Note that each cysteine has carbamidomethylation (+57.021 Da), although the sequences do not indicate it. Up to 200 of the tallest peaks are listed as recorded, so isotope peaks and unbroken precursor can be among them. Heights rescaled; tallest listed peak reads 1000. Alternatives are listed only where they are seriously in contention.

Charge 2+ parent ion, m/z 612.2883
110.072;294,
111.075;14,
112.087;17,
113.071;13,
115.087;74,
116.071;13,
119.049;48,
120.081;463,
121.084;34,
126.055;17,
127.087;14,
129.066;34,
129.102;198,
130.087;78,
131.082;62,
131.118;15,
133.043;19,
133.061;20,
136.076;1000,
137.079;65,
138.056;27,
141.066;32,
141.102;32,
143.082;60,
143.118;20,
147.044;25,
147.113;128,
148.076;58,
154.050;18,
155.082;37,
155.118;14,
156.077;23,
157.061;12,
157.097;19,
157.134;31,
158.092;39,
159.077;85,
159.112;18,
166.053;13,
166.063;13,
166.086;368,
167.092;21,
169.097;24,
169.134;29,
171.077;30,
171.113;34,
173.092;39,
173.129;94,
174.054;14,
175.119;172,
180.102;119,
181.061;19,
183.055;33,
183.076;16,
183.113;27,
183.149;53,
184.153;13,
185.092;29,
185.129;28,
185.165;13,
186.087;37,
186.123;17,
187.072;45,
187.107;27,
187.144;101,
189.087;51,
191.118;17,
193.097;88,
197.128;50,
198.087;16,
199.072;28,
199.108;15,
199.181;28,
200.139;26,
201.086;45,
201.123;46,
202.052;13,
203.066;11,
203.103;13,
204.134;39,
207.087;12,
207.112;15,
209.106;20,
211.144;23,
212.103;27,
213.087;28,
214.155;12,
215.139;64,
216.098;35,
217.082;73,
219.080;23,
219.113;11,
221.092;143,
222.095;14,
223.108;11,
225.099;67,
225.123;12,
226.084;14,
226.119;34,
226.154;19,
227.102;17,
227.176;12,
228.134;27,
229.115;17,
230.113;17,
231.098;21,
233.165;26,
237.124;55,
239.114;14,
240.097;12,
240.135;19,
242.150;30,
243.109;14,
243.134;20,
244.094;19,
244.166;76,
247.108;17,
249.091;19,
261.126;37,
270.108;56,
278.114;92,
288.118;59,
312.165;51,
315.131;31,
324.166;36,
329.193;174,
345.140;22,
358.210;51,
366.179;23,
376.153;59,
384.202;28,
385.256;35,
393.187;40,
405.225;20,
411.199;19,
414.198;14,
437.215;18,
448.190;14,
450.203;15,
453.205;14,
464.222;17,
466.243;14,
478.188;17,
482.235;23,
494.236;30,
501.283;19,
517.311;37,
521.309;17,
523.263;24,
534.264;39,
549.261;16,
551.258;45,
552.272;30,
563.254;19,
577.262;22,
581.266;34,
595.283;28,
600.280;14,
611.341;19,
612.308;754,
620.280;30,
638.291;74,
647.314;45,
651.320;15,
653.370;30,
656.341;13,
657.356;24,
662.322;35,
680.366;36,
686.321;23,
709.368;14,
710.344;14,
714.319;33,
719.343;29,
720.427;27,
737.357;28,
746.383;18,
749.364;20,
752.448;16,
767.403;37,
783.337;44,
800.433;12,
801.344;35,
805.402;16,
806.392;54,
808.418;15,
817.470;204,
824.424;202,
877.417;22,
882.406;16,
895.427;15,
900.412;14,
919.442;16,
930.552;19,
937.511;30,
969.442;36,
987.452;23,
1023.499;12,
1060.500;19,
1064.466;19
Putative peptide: YGGAEVHSVSAF, probability 0.99
PTMs: none | Formula: C55H78N14O18 | Calculated mass: 1222.5619 Da | Mass error: +0.2 ppm | Share of listed intensity explained: 34% | Backbone bonds with an ion: 10 of 11 | Protein match: NEDD8-activating enzyme E1 regulatory subunit (LOC118281876, A0A2H1WS32) | Position in protein: 486-497 | Termini: one end was not made by the enzyme | Residues the ladder does not order: A4-E5
Interpreted peaks:
136.076 imm Y
120.081 imm F
166.086 y1
110.072 imm H
221.092 b2
278.114 b3
193.097 a2
137.079 imm Y isotope
148.076 y1-H2O
237.124 y2
647.314 y6
783.337 b8-H2O
186.087 GGA internal
969.442 b10-H2O
324.166 VHS internal
801.344 b8
121.084 imm F isotope
714.319 b7
315.131 GGAE internal
494.236 b10++
366.179 EVH internal
686.321 a7
987.452 b10
577.262 b6
167.092 y1 isotope
1060.500 y11
411.199 HSVS internal
746.383 y7
437.215 AEVH internal
478.188 b5
882.406 b9-H2O
222.095 b2 isotope
111.075 imm H isotope
900.412 b9
219.113 y2-H2O

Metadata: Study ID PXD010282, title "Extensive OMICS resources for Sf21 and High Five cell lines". The study covers Spodoptera frugiperda and Trichoplusia ni. Conditions of this sample: strain: Sf21; material: cells; extract: tryptic peptides, high pH reversed-phase prefractionated; method: MaxQuant Andromeda peak list, HCD FTMS. Enzymatic digestion was performed using trypsin. Processing: isotope clusters collapsed and converted to charge 1; other peaks left as measured.